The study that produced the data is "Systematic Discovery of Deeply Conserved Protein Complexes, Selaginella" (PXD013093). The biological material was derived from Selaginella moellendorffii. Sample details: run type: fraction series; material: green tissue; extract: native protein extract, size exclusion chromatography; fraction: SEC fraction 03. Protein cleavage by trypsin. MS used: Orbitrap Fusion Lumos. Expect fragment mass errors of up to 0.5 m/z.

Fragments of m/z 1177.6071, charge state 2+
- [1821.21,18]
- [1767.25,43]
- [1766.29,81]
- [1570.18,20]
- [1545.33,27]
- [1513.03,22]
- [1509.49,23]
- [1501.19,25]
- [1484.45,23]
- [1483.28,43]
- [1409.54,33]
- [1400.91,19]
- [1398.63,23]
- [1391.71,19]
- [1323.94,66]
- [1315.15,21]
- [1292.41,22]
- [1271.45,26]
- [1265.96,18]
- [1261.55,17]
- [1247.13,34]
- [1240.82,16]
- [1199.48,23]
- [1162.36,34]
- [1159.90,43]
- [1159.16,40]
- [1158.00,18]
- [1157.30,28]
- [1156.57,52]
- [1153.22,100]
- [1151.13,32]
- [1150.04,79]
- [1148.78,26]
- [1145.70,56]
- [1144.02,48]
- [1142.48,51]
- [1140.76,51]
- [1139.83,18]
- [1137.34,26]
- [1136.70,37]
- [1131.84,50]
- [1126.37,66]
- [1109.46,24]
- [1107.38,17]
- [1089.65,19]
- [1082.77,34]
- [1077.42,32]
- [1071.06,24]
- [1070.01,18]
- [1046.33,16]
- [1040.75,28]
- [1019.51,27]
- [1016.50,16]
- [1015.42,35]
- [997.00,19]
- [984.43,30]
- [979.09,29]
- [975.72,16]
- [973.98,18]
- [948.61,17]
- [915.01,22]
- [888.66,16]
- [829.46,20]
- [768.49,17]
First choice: GM(+15.99)GTLLPVSPASGPSSPLTPSAASR (0.90)
Modifications: oxidation on M2
Molecular formula: C100H168N28O35S
Precursor mass error: +2.1 ppm
Bond coverage: 1 of 24
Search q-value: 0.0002
Peak annotations: 1040.75 b11, 1109.46 b12-H2O